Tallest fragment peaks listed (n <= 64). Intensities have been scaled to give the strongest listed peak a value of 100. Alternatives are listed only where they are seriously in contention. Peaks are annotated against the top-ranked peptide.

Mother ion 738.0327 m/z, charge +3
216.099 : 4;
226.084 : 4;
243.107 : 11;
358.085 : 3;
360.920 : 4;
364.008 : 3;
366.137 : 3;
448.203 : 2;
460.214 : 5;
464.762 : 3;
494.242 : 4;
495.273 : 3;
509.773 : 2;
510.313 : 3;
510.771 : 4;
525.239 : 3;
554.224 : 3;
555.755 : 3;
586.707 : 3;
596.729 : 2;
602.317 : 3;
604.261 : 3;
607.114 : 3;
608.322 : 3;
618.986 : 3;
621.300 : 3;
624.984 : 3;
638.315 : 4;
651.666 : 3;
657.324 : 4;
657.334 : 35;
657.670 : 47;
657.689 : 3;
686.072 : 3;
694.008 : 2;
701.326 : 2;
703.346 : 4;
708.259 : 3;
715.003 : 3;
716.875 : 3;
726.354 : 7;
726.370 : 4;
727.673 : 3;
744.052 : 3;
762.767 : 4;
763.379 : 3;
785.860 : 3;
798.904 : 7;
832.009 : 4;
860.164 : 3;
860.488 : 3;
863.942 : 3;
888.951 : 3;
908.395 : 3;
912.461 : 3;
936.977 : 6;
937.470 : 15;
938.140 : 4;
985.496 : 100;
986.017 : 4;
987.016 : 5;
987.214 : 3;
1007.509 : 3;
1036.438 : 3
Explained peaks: y7 at 860.488, y11(2+) at 602.317, y14(2+) +GAT at 716.875, y18(2+) at 936.977, y18(3+) at 624.984, y19(2+) +P at 985.496, y19(3+) at 657.334, b2 +NQ at 243.107, b9 at 908.395, b2-NH3 at 226.084, internal GAS at 216.099, y19(3+) isotope at 657.670
Sequences that fit:
1) NQPPVDEGATGASQSLLDRKE 0.90
PTMs: none
Theoretical neutral mass: 2211.0768 Da
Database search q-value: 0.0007
Source protein: Syndecan-1 (Sdc1, P18828)
Protein positions: 232-252
Species: Mus musculus
Precursor neutral mass: 2211.076 Da
Order taken from the database: N1-Q2, P4-E7, G8-A9, G11-Q14, S15-E21

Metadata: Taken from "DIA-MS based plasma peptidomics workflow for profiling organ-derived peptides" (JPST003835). The sample was prepared from Mus musculus. Sample conditions: material: plasma; extract: endogenous peptide extract. Protease treatment was omitted before the peptides were measured. Run on timsTOF HT.